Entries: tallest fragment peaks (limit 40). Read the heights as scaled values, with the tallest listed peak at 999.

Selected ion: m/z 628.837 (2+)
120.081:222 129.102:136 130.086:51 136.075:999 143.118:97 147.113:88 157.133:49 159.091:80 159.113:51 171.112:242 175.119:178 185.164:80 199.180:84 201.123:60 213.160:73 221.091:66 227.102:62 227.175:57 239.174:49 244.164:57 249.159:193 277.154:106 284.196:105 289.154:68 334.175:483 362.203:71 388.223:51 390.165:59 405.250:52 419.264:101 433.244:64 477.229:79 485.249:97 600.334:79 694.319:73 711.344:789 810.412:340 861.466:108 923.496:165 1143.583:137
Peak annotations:
  175.12 y1
  485.25 y3
  711.34 y5
  810.41 y6
  923.50 y7
  1143.58 y9
  171.11 b2
  334.18 b3
  694.32 y5-NH3
  143.12 a2
  185.16 int(IV-CO)
  213.16 int(IV)
  221.09 int(GY)
  227.10 int(PE)
  249.16 int(YI-CO)
  277.15 int(YI)
  390.17 int(PEY)
  433.24 int(GYIV)
  120.08 immonium F
  136.08 immonium Y
Top hit: IGYIVPEYFR, more likely than not, 65%; alternatively LGYIVPEYFR, less likely, 35%
Mass alone cannot separate the I and L versions.
Precursor neutral mass: 1255.659 Da

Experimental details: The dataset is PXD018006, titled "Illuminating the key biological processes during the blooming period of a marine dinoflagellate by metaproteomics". Sample origin: Prorocentrum donghaiense. The sample: material: cells (field phytoplankton); setting: coastal sea, dinoflagellate bloom area; extract: tryptic peptides, high-pH reversed-phase fraction. The proteins underwent trypsin digestion. The instrument was Q Exactive HF, and the fragmentation method was HCD.